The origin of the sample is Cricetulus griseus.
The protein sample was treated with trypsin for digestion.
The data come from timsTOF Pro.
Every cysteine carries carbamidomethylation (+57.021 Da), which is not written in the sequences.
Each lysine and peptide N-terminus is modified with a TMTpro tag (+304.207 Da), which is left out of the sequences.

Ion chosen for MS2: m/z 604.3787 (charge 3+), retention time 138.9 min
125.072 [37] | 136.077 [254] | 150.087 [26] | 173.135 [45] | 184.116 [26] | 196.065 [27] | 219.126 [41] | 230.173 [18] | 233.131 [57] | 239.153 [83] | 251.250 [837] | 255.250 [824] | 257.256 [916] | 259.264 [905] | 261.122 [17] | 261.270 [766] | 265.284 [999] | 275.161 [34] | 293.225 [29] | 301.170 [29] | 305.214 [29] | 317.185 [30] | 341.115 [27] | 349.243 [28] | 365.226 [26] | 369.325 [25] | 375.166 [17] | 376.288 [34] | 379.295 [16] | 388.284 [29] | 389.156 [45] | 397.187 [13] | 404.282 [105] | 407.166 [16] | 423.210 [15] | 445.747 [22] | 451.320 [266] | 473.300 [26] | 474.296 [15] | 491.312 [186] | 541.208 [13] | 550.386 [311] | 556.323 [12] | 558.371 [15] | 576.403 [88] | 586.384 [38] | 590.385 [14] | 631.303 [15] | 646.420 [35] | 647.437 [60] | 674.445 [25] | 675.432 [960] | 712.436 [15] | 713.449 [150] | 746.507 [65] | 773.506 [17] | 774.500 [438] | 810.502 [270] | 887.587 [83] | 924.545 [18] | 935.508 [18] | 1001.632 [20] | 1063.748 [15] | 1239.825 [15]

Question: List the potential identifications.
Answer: VSLAVLNPYVK (confidence 99%)

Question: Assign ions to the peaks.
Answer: b_4+ 675.432; b_5+ 774.500; y_2+ 550.386; y_4+ 810.502; y_1+ 451.320; immonium Y 136.077; b_2+ 491.312; y_3+ 713.449; b_1+ 404.282; a_3+ 576.403; b_6+ 887.587; a_5+ 746.507; a_4+ 647.437; b_3-H2O+ 586.384; a_1+ 376.288; cleaved tag 305.214; b_2-H2O+ 473.300; b_7+ 1001.632; y_5+ 924.545; int(NPY) 375.166

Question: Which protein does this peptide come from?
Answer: ATP synthase peripheral stalk subunit OSCP, mitochondrial (Atp5po, A0A9J7FYF9), residues 117 to 127 (shared; other genes: 2).

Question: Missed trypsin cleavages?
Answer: None present.

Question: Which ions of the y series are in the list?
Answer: y1, y2, y3, y4 and y5.

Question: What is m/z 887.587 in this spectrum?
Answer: The peak at m/z 887.587 is b_6+: the first 6 residues (VSLAVL), charge 1+.